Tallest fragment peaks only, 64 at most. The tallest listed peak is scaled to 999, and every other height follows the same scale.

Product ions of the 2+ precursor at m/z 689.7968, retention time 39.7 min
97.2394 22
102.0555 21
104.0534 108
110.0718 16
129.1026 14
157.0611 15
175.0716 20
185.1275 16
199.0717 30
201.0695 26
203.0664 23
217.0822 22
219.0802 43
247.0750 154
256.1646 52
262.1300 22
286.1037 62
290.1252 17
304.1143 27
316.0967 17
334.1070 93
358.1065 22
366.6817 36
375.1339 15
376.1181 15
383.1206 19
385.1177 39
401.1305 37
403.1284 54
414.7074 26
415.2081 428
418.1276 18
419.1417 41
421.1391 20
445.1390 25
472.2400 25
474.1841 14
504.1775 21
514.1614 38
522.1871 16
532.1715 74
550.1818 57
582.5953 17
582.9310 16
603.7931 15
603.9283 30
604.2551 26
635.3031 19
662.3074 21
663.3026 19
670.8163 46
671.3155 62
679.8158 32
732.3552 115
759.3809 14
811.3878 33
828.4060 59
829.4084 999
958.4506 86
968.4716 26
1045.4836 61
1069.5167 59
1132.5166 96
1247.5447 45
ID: MDSSEPPYSEAR[Label:13C(6)15N(4)], firm, 99%
Monoisotopic mass: 1377.5746 Da; Bonds covered: 10 of 11; Measured neutral mass: 1377.579 Da; Order not fixed by the main ion series: S9-E10
Peaks accounted for: 102.0555 -> imm(E), 104.0534 -> imm(M), 157.0611 -> internal-SS-H2O, 175.0716 -> internal-SS, 185.1275 -> y(1), 199.0717 -> internal-SE-H2O, 203.0664 -> internal-DS, 217.0822 -> internal-SE, 219.0802 -> a(2), 247.0750 -> b(2), 256.1646 -> y(2), 286.1037 -> internal-SSE-H2O, 304.1143 -> internal-SSE, 316.0967 -> b(3)-H2O, 334.1070 -> b(3), 366.6817 -> y(6)(2+), 403.1284 -> b(4)-H2O, 415.2081 -> y(7)(2+), 419.1417 -> internal-DSSE, 421.1391 -> b(4), 472.2400 -> y(4), 522.1871 -> a(5), 532.1715 -> b(5)-H2O, 550.1818 -> b(5), 635.3031 -> y(5), 732.3552 -> y(6), 829.4084 -> y(7), 958.4506 -> y(8), 1045.4836 -> y(9), 1132.5166 -> y(10), 1247.5447 -> y(11)

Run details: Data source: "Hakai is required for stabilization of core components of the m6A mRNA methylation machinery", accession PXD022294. The sample material stems from Drosophila melanogaster. S2R+ cells depleted by dsRNA over 6 days, MG132 for 6 h before RIPA lysis; SILAC heavy/light lysates mixed 1:1, in-gel trypsin digestion, C18 StageTips; LC-MS/MS on Q Exactive Plus, MaxQuant quantification. Conditions of this sample: strain: S2R+; material: cells; silac mix: Hakai knockdown (heavy) vs lacZ control knockdown (light), forward. For digestion, trypsin was used. Acquisition details: instrument Q Exactive Plus, fragmentation HCD.